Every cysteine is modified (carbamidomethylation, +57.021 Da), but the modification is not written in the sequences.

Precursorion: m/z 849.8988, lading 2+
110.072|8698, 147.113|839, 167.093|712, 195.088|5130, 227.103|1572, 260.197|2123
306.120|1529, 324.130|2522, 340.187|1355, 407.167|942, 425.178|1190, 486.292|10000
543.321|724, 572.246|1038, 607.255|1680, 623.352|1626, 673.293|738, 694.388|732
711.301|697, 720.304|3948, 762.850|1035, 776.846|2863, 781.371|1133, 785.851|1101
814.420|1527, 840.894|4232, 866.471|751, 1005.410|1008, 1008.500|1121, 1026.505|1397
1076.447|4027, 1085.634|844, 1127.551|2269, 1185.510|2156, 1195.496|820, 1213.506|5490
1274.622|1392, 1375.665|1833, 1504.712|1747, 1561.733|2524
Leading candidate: HGETFTCTAAHPELK
ID confidence: confident, 99%
Formula: C73H111N21O24S | Monoisotopic mass: 1697.7832 Da | Precursor error: -0.1 ppm | Share of listed intensity explained: 94% | Neutral mass: 1697.783 Da | Residues whose order the peaks leave open: T8-A9, P12-E13
Marked peaks:
110.072|8698 <immonium H>, 147.113|839 <y1>, 167.093|712 <a2>, 195.088|5130 <b2>, 227.103|1572 <internal PE>, 260.197|2123 <y2>
306.120|1529 <b3-H2O>, 324.130|2522 <b3>, 340.187|1355 <internal PEL>, 407.167|942 <b4-H2O>, 425.178|1190 <b4>, 486.292|10000 <y4>
543.321|724 <?>, 572.246|1038 <b5>, 607.255|1680 <b11²⁺>, 623.352|1626 <y5>, 673.293|738 <b6>, 694.388|732 <y6>
711.301|697 <b13-H2O²⁺>, 720.304|3948 <b13²⁺>, 762.850|1035 <?>, 776.846|2863 <b14²⁺>, 781.371|1133 <y14²⁺>, 785.851|1101 <?>
814.420|1527 <?>, 840.894|4232 <precursor-H2O²⁺>, 866.471|751 <y8>, 1005.410|1008 <b9>, 1008.500|1121 <y9-H2O>, 1026.505|1397 <y9>
1076.447|4027 <b10>, 1085.634|844 <?>, 1127.551|2269 <y10>, 1185.510|2156 <a11>, 1195.496|820 <b11-H2O>, 1213.506|5490 <b11>
1274.622|1392 <y11>, 1375.665|1833 <y12>, 1504.712|1747 <y13>, 1561.733|2524 <y14>

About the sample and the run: The origin of the sample is Homo sapiens. Sample details: material: saliva; clinical group: healthy; fraction: 7. Tandem mass spectra were obtained by HCD.